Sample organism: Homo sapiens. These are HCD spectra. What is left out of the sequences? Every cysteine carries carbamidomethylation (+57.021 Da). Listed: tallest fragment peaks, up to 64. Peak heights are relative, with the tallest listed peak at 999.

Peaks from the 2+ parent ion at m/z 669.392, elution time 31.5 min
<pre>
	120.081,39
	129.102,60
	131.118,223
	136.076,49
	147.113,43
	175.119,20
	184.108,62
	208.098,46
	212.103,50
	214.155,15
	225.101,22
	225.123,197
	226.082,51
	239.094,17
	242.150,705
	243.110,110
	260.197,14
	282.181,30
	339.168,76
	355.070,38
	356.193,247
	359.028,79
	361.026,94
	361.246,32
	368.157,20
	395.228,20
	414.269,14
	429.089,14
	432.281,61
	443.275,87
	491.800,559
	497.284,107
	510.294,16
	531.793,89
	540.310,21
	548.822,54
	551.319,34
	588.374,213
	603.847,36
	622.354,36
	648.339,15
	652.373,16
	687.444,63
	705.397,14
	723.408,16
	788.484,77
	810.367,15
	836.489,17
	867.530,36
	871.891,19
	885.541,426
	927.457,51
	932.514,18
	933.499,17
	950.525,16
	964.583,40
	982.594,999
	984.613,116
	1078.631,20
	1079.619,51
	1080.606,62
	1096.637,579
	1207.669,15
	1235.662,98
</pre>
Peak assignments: y1 = 147.113, y2 = 260.197, y3 = 361.246, y4 = 432.281, y6 = 588.374, y7 = 687.444, y8 = 788.484, y9 = 885.541, y9++ = 443.275, y10 = 982.594, y10++ = 491.800, y11 = 1096.637, y11++ = 548.822, b2 = 242.150, b3 = 356.193, y1-H2O = 129.102, y4-H2O = 414.269, y9-H2O = 867.530, y10-H2O = 964.583, y11-H2O = 1078.631, y11-NH3 = 1079.619, y11-NH3++ = 540.310, y12-NH3 = 1207.669, y12-H2O++ = 603.847, b2-NH3 = 225.123, b3-NH3 = 339.168, a2 = 214.155, NP-CO internal = 184.108, NP internal = 212.103, QN internal = 243.110, PPTV internal = 395.228, PPTVGV internal = 551.319
Candidate sequences: {"LQNPPTVGVATLK": "very strong"}
Intensity explained: 77% | Backbone bonds with an ion: 10 of 12 | Protein's organism: Homo sapiens | Observed mass: 1336.769 Da | Stretches of unproven order: L1-Q2, G8-V9